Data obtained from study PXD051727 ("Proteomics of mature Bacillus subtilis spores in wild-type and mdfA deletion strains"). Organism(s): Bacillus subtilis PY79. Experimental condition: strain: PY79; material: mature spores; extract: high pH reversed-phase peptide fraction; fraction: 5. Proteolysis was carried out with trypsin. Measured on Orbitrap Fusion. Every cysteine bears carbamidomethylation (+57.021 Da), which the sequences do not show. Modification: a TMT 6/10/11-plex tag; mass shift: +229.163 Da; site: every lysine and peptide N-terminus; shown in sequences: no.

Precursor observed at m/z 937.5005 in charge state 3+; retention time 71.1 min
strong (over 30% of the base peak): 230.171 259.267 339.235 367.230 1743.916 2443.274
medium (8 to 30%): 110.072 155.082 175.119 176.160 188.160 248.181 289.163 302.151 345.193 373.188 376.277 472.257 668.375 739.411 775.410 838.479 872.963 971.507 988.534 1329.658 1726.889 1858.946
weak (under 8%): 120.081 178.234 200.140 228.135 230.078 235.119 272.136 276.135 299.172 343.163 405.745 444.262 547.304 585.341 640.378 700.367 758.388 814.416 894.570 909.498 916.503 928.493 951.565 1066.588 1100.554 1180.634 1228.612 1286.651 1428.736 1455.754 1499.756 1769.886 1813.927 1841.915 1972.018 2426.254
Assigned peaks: 230.17 = cleaved tag, 1743.92 = y(15), 367.23 = b(1), 2443.27 = y(22), 339.24 = a(1), 373.19 = int. PGFA, 739.41 = b(5), 1858.95 = y(16), 775.41 = y(6), 302.15 = int. PGF, 289.16 = y(2), 838.48 = b(6), 1726.89 = y(15)-NH3, 668.38 = b(4), 472.26 = int. PGFAV, 175.12 = y(1), 155.08 = int. PG, 988.53 = y(8), 1329.66 = y(11)-NH3, 110.07 = imm H, 971.51 = y(8)-NH3, 1841.92 = y(16)-NH3, 1180.63 = b(9), 120.08 = imm F, 1972.02 = y(17), 272.14 = y(2)-NH3, 343.16 = int. LN[Deamidated]N, 1100.55 = y(9)-NH3, 200.14 = int. NI-CO, 228.14 = int. NI, 230.08 = int. N[Deamidated]N, 2426.25 = y(22)-NH3, 951.57 = b(7), 1228.61 = y(10)-NH3, 758.39 = y(6)-NH3, 1499.76 = y(13)-NH3, 1428.74 = y(12)-NH3, 299.17 = int. NIA, 1066.59 = b(8), 276.14 = int. GFA, 640.38 = a(4), 585.34 = int. PGFAVL
Peptide matches: {"HPGFAVLN[Deamidated]NIAVTQEGRPLFENR selected as M+1": "very likely"}
Modifications: deamidation on N8
Elemental formula: C123[13C]4H198N35[15N]O36
Share of listed intensity explained: 73%
Bonds covered: 11 of 22
Source protein: Heme-degrading monooxygenase HmoB (hmoB, P38049)
Protein positions: 63-85
Measured neutral mass: 2809.480 Da (M+1 peak)
Order taken from the database: P2-F4, I10-E15, G16-R17, P18-E21